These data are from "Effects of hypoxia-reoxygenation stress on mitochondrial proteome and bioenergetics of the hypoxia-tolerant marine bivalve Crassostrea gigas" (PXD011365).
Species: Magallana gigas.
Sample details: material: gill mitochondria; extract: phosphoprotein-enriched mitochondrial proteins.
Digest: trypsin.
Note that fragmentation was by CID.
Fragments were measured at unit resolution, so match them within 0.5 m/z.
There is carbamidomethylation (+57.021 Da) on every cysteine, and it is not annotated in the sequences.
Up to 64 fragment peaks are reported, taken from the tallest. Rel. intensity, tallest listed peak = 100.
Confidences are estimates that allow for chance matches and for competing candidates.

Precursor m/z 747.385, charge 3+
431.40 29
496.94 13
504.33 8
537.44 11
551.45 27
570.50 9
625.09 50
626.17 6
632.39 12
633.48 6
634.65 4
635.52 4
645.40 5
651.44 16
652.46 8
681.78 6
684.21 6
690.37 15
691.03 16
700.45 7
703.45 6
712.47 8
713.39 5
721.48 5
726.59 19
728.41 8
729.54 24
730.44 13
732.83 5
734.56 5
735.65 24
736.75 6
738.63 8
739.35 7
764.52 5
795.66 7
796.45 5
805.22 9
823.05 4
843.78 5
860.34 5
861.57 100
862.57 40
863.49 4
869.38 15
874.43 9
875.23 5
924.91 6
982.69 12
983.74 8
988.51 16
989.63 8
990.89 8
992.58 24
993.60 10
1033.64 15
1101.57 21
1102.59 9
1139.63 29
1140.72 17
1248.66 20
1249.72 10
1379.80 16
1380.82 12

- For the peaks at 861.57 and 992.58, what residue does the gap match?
  The residue matching the gap of 131.01 is methionine (M), residue mass 131.04.

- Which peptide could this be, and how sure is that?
  NFQEILENIFMPLFEVTR
Assignment confidence: 0.99

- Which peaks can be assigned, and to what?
  y7 861.57
b10++ 625.09
y7 M+1 862.57
y7++ 431.40
y9 1139.63
b9++ 551.45
y8 992.58
b9 1101.57
b10 1248.66
y9 M+1 1140.72
y5 651.44
b8 988.51
b11 1379.80
b14++ 869.38
b11++ 690.37
b17++ 1033.64
y8++ 496.94
b5 632.39
b11 M+1 1380.82
b10 M+1 1249.72
y8 M+1 993.60
b9 M+1 1102.59
y9++ 570.50
b7 874.43
y13++ 805.22
b8 M+1 989.63
b6-NH3 728.41
y4 504.33
y5 M+1 652.46
b13++ 795.66
y11++ 684.21
b7 M+1 875.23
y6 764.52

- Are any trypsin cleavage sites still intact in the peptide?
  The peptide contains none.

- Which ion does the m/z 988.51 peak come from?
  m/z 988.51, ion b8, the first 8 residues (NFQEILEN), charge 1+.

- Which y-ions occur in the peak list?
  y4, y5, y6, y7, y8, y9, y11 and y13.

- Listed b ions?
  b5, b7, b8, b9, b10, b11, b13, b14 and b17.